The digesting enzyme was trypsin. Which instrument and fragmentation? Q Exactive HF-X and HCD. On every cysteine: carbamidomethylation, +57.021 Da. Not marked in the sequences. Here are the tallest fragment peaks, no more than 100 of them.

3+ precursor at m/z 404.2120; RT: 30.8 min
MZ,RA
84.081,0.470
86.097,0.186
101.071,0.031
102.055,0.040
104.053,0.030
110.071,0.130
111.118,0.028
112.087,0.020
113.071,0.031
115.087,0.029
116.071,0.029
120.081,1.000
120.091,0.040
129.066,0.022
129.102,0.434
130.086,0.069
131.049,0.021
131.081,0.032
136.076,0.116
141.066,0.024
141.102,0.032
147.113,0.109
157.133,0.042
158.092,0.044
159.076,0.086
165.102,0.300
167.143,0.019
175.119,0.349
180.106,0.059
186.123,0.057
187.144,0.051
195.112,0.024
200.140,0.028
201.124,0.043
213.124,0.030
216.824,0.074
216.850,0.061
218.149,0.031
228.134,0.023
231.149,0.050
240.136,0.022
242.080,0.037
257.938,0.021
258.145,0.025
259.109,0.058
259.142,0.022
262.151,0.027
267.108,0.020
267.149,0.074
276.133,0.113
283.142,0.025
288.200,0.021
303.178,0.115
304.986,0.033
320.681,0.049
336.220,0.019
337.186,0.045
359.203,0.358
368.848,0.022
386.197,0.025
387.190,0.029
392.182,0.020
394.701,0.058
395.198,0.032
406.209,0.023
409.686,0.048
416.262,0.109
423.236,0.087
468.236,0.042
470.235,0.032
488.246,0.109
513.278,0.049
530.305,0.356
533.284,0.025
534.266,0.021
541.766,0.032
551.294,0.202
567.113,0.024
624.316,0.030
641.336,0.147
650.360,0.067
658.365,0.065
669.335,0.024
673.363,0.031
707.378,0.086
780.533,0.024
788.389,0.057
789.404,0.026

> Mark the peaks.
imm(K-NH3): 84.081
imm(E): 102.055
imm(R-NH3): 112.087
imm(F): 120.081
y1-NH3: 158.092
y1: 175.119
y3^2+: 180.106
b2-NH3: 259.142
y2: 262.151
y6^2+: 337.186
y3: 359.203
y7^2+: 394.701
b3-NH3: 406.209
b3: 423.236
y8^2+: 468.236
y4-H2O: 470.235
y4: 488.246
y9^2+: 541.766
y6: 673.363
y7: 788.389

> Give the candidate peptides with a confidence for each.
KFFDGKEPSR
Confidence: 0.99
Close rivals: none close
Further peaks fit a co-eluting peptide: TGVQTFR [z=2] - b2 159.076, b3 258.145, y4 551.294, y5 650.360, y6 707.378